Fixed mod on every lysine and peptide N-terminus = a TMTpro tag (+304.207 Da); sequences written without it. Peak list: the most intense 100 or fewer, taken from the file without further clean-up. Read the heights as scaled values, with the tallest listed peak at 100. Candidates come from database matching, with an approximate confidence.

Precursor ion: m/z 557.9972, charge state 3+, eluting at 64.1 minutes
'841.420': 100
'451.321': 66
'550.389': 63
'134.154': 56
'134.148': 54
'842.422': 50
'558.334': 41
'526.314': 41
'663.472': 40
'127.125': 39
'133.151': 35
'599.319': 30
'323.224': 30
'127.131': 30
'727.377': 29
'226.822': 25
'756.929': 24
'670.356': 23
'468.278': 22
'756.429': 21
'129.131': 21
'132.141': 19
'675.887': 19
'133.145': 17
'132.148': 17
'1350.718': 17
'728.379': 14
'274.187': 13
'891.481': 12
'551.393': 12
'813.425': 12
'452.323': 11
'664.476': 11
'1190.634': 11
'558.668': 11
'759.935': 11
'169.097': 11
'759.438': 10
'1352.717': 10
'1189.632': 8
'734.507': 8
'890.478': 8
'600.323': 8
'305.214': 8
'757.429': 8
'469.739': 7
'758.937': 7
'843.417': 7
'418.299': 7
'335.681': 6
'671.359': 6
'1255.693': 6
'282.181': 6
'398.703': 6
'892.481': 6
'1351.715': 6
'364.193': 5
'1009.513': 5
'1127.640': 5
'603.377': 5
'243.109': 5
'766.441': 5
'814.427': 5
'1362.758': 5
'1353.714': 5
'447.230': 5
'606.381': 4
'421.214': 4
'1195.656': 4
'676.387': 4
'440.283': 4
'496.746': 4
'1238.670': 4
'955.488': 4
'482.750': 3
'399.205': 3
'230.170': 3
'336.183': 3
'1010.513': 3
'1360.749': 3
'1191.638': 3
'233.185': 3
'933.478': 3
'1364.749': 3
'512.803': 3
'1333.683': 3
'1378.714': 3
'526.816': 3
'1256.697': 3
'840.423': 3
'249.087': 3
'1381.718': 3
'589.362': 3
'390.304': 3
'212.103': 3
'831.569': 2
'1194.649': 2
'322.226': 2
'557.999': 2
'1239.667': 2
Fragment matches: 841.420 b5 | 451.321 y1 | 550.389 y2 | 134.154 reporter | 134.148 reporter | 842.422 b5 M+1 | 663.472 y3 | 127.125 reporter | 133.151 reporter | 599.319 b2 | 127.131 reporter | 727.377 b4 | 670.356 b3 | 468.278 b1 | 129.131 reporter | 132.141 reporter | 133.145 reporter | 132.148 reporter | 728.379 b4 M+1 | 551.393 y2 M+1 | 813.425 a5 | 452.323 y1 M+1 | 664.476 y3 M+1 | 169.097 int PA | 734.507 y4 | 600.323 b2 M+1 | 305.214 tag ion | 671.359 b3 M+1 | 282.181 int PAL | 1009.513 b7 | 243.109 int AGN | 814.427 a5 M+1 | 440.283 a1 | 1010.513 b7 M+1 | 212.103 int NP | 831.569 y5 | 557.999 parent^3
Candidates, best first: {"YMAGNPALVK": 0.99}
PTMs: only the fixed ones
Error: +1.4 ppm
Matched intensity: 63%
Bond coverage: 9 of 9
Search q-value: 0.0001
Protein match: DUF3817 domain-containing protein (ydzA, Q6MI79)
Residues: 28-37
Organism: Bdellovibrio bacteriovorus
Observed mass: 1670.970 Da
Order not fixed by the main ion series: none

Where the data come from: The sample was prepared from Bdellovibrio bacteriovorus HD100. Recorded for this sample: strain: HD100 and K-12 MG1655; material: cell pellet; genotype: wild type; medium: Ca/HEPES buffer. Enzyme: trypsin. Analysis was carried out on Orbitrap Fusion Lumos.